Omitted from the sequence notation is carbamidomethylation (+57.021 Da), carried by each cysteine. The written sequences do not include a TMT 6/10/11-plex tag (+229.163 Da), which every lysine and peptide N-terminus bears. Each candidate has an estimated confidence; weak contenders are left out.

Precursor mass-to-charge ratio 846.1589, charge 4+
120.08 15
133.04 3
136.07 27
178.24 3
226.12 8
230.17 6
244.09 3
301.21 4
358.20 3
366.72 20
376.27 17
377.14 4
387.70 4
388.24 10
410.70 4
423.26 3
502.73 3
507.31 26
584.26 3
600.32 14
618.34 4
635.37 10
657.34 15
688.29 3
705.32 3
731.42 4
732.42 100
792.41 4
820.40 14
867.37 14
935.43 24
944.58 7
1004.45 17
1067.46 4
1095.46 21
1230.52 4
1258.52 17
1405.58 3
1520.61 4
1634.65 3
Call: ASPDGYDCYFDNVGGEFSNIVIPQMK - 0.99
Theoretical neutral mass: 3380.6099 Da
Matched intensity: 87%
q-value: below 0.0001
Organism: Felis catus
Precursor neutral mass: 3380.606 Da
Order taken from the database: P3-D4, V13-I20
Peak identities:
120.08 → Imm-F
133.04 → Imm-C(cam)
136.07 → Imm-Y
226.12 → int. PQ
230.17 → whole tag
244.09 → int. GGE
301.21 → b1
358.20 → y4-NH3++
366.72 → y4++
376.27 → y1
377.14 → int. FDN
388.24 → b2
423.26 → y5++
507.31 → y2
600.32 → b4
618.34 → y3-NH3
635.37 → y3
657.34 → b5
732.42 → y4
792.41 → a6
820.40 → b6
935.43 → b7
944.58 → y6
1067.46 → a8
1095.46 → b8
1230.52 → a9
1258.52 → b9
1405.58 → b10
1520.61 → b11
1634.65 → b12

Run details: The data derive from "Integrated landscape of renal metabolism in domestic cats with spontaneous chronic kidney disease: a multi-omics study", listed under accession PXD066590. Source species: Felis catus. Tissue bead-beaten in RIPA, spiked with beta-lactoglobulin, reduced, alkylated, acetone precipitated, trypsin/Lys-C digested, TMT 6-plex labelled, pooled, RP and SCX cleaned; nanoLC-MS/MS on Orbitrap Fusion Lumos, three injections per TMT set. Proteolysis was carried out with trypsin. Note that the instrument was Orbitrap Fusion Lumos.